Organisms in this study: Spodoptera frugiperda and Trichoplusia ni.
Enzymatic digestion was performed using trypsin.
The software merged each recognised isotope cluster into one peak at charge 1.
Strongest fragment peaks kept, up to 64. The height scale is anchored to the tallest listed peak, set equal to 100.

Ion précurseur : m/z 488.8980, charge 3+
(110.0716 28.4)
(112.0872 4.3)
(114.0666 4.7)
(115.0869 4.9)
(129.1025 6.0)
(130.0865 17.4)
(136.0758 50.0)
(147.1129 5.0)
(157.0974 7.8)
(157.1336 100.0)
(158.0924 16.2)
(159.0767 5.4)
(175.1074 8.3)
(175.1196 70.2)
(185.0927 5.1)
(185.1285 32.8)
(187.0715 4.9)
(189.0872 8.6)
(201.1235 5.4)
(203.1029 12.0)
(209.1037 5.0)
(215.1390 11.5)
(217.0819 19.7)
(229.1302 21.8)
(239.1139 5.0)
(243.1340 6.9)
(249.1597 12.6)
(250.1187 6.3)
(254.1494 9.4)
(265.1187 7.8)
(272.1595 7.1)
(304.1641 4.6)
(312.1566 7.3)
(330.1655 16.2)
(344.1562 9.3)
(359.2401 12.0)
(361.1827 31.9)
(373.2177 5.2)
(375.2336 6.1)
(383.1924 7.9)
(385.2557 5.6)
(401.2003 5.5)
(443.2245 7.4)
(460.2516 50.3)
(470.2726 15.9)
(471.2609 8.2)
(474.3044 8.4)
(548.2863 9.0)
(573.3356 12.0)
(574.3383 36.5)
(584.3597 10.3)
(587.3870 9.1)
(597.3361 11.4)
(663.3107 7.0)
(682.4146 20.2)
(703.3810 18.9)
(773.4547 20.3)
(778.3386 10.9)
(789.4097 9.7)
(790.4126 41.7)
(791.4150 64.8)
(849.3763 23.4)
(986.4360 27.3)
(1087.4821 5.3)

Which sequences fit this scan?
LYTTHADDMLER [secure, 99%]

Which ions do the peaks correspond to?
ion	m/z
imm. H	110.0716
imm. R-NH3	112.0872
imm. Y	136.0758
y1-NH3	158.0924
y1	175.1196
a2	249.1597
y2	304.1641
y4	548.2863
y5	663.3107
y6	778.3386
y7	849.3763
y8	986.4360
y9	1087.4821

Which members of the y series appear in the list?
y1, y2, y4, y5, y6, y7, y8 and y9.